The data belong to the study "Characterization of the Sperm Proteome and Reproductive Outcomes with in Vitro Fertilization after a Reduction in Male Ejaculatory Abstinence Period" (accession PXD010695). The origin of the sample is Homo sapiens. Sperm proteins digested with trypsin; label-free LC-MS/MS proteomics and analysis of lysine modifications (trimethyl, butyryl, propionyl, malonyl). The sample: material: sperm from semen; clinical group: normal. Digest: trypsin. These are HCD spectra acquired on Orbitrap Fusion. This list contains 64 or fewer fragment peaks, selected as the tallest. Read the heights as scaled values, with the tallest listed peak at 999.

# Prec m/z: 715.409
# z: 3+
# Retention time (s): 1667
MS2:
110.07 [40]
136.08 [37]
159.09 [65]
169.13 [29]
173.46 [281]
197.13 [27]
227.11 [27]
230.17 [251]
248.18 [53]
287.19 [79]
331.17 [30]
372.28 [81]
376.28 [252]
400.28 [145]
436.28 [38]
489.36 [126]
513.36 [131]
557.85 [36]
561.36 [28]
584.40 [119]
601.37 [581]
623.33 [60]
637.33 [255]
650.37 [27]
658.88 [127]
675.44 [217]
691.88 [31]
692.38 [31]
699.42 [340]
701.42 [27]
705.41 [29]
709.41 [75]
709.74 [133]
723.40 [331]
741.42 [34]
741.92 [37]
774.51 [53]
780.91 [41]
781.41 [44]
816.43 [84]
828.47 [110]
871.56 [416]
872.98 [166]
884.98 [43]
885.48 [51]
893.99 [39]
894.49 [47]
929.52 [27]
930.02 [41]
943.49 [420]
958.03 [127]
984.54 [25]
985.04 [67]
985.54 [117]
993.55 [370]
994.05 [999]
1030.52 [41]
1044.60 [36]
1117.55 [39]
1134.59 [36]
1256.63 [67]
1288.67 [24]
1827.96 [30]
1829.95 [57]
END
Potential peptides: {"(+229.16)-GILADEDSSRPVWLK(+229.16)": "99%"}
Formula: C91[13C]8H160N22[15N]2O28; Monoisotopic mass: 2143.2043 Da; Matched intensity: 65%; Bonds covered: 13 of 14; From protein: Fatty acid synthase (FASN, P49327); Protein positions: 1430-1444; Protein's organism: Homo sapiens; Neutral mass: 2143.205 Da; Order taken from the database: S9-R10
Peak identities: immonium W (159.09); int(PV-CO) (169.13); int(PV) (197.13); whole tag (230.17); b1 (287.19); int(SSR) (331.17); a2 (372.28); y1 (376.28); b2 (400.28); y5++ (436.28); y2 (489.36); b3 (513.36); y7++ (557.85); b4 (584.40); y8++ (601.37); b10++ (637.33); y9-NH3++ (650.37); y9++ (658.88); y3 (675.44); b5 (699.42); parent-H2O+++ (709.41); parent-NH3+++ (709.74); y10++ (723.40); y4 (774.51); y11++ (780.91); y11++ isotope (781.41); y12++ (816.43); b6 (828.47); y5 (871.56); y13++ (872.98); b14++ (884.98); b14++ isotope (885.48); y14++ (929.52); y14++ isotope (930.02); b7 (943.49); b8 (1030.52); b10-NH3 (1256.63)